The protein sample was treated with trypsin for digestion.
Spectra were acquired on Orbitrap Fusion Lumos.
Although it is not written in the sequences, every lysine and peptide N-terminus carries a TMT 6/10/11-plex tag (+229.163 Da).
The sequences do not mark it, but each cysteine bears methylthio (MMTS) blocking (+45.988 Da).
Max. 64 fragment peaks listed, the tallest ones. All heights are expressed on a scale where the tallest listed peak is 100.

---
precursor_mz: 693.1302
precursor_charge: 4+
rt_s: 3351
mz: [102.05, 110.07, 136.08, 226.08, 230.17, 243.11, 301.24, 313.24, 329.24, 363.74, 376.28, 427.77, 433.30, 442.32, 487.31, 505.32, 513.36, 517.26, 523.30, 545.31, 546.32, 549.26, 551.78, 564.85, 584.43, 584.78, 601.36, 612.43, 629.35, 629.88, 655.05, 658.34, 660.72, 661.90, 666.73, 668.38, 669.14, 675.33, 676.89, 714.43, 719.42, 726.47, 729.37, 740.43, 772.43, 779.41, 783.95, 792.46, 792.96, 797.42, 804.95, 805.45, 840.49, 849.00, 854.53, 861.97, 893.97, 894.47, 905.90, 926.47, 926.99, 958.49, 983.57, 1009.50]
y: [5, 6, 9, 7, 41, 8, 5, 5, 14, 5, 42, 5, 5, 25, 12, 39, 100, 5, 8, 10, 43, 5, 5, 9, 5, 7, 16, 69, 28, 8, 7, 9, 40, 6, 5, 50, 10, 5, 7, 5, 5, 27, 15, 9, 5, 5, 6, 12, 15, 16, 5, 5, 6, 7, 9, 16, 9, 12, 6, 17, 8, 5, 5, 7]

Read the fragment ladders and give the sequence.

The precursor at m/z 693.1302, charge 4+, has a neutral mass of 2768.492 Da.

Reading from the C-terminal end, the y series starts at water plus a proton (19.018):
y1 376.28: +357.26 = K(+229.16)
y2 505.32: +129.04 = E
y3 668.38: +163.06 = Y
y4 797.42: +129.04 = E
y5 926.47: +129.05 = E
Last y ion to MH+: 1843.03 = unidentified residues

b series, N-terminal residue first, counted from a proton (1.007):
b1 329.24: +328.23 = V with the terminal +229.16
b2 442.32: +113.08 = L/I
b3 513.36: +71.04 = A
b4 612.43: +99.07 = V
b5 726.47: +114.04 = N
b6 854.53: +128.06 = Q
b7 983.57: +129.04 = E

The complement of y 926.47 lies 860.47 from b 983.57: unidentified residues

Combined: VLAVNQE[860.47]EEYEK. These steps give only the mass of each gap. I and L are not distinguished.

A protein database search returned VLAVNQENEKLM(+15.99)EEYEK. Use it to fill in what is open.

860.47: NEK(+229.16)LM(+15.99), 860.463 by calculation
Peptide mass: 2768.487 Da (calculated).

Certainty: 99%
Peak identities: E immonium at 102.05, Y immonium at 136.08, intact tag at 230.17, int. NQ at 243.11, a1 at 301.24, b1 at 329.24, y1 at 376.28, b2 at 442.32, y2-H2O at 487.31, y2 at 505.32, b3 at 513.36, a4 at 584.43, b4 at 612.43, y3 at 668.38, int. NEKL at 714.43, b5 at 726.47, y8-CH4SO^2 at 740.43, y8^2 at 772.43, y4-H2O at 779.41, b10-NH3^2 at 783.95, b10^2 at 792.46, b10^2 13C at 792.96, y4 at 797.42, b11-NH3^2 at 840.49, b11^2 at 849.00, b6 at 854.53, y10-CH4SO^2 at 861.97, y10^2 at 893.97, y10^2 13C at 894.47, y5 at 926.47, y11^2 at 958.49, b7 at 983.57, y6-CH4SO at 1009.50